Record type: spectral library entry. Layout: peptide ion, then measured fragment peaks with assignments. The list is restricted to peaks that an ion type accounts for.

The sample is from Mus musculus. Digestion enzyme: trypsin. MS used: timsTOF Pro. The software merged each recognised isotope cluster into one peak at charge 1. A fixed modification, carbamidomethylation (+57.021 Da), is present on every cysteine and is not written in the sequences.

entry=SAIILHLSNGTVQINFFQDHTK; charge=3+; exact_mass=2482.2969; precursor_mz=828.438
# m/z,rel_int,ion
364.234,25,int ILH
385.218,24,y3+
385.243,24,b4+
461.724,20,y7++
498.324,37,b5+
500.247,26,y4+
610.291,19,y5-H2O+
628.308,33,y5+
635.385,34,b6+
639.317,17,y10++
748.472,19,b7+
767.885,26,y13++
775.374,80,y6+
922.441,76,y7+
993.485,25,y17++
1036.483,100,y8+
1089.603,75,b11-H2O+
1107.615,93,b11+
1149.564,86,y9+
1189.672,55,b12-NH3+
1260.604,43,y10-NH3+
1316.723,32,b13-H2O+
1334.744,59,b13+
1376.690,23,y11+
1447.820,37,b14+
1848.918,37,y16+
Reliability: 99%

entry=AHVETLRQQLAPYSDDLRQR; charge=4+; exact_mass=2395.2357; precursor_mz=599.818
# m/z,rel_int,ion
209.104,4,b2+
286.686,3,y4++
326.174,3,b6++
588.827,9,b10++
595.321,4,p-H2O++++
654.010,4,y16+++
795.406,4,y13++
872.419,3,y7-NH3+
1149.570,11,y9+
1333.685,6,y11+
1443.723,6,y12-H2O+
1728.873,6,y14-NH3+
1841.945,6,y15-NH3+
2072.046,6,y17-NH3+
2089.075,45,y17+
2188.142,100,y18+
2325.208,29,y19+
Reliability: 99%

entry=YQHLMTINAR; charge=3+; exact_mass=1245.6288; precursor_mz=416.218
# m/z,rel_int,ion
275.102,8,b2-NH3+
343.173,32,y3-NH3+
360.197,76,y3+
410.211,10,p-H2O+++
411.175,16,b3-H2O+
429.187,63,b3+
473.283,63,y4+
483.240,8,int HLMT
525.244,27,b4-NH3+
533.288,13,y9-H2O++
542.271,23,b4+
556.319,8,y5-H2O+
574.332,100,y5+
645.315,7,a5+
673.310,14,b5+
687.362,10,y6-H2O+
705.369,52,y6+
756.342,8,b6-H2O+
774.356,13,b6+
800.442,23,y7-H2O+
818.453,27,y7+
Reliability: 99%